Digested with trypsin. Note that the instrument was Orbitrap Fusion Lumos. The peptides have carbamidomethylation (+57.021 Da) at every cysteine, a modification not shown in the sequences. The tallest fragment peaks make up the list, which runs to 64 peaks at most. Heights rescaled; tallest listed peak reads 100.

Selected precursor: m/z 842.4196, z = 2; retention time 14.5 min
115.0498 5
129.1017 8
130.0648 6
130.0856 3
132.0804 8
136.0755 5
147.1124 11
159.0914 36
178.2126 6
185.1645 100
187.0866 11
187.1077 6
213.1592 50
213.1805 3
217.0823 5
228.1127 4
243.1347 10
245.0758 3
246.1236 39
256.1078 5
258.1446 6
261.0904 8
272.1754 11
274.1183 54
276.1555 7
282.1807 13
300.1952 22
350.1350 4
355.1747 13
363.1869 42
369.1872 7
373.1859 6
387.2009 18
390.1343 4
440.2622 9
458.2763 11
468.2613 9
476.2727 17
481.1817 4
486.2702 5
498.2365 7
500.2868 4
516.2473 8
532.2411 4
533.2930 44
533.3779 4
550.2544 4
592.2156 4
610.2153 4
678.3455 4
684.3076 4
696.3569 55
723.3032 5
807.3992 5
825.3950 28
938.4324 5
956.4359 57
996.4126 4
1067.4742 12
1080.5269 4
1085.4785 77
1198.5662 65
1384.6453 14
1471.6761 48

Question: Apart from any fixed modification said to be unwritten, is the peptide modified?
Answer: No modifications to list.

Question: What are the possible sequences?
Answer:
1. IVSWLEMEYGLSEK: very high

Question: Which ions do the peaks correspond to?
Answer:
| m/z | ion |
|---|---|
| 147.11 | y1 |
| 276.16 | y2 |
| 363.19 | y3 |
| 476.27 | y4 |
| 533.29 | y5 |
| 696.36 | y6 |
| 825.40 | y7 |
| 956.44 | y8 |
| 1085.48 | y9 |
| 1198.57 | y10 |
| 1384.65 | y11 |
| 1471.68 | y12 |
| 213.16 | b2 |
| 300.20 | b3 |
| 486.27 | b4 |
| 129.10 | y1-H2O |
| 130.09 | y1-NH3 |
| 258.14 | y2-H2O |
| 678.35 | y6-H2O |
| 938.43 | y8-H2O |
| 1067.47 | y9-H2O |
| 684.31 | y11-NH3++ |
| 282.18 | b3-H2O |
| 468.26 | b4-H2O |
| 185.16 | a2 |
| 458.28 | a4 |
| 187.11 | int VS |
| 217.08 | int SE |
| 243.13 | int LE |
| 246.12 | int SW-CO |
| 256.11 | int SW-H2O |
| 261.09 | int EM |
| 274.12 | int SW |
| 350.14 | int EYG |
| 355.17 | int VSW-H2O |
| 373.19 | int VSW |
| 387.20 | int SWL |
| 390.13 | int EME |
| 516.25 | int SWLE |
| 136.08 | immonium Y |
| 159.09 | immonium W |

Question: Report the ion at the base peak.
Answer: m/z 185.1645: a2, the first 2 residues (IV), charge 1+, minus CO.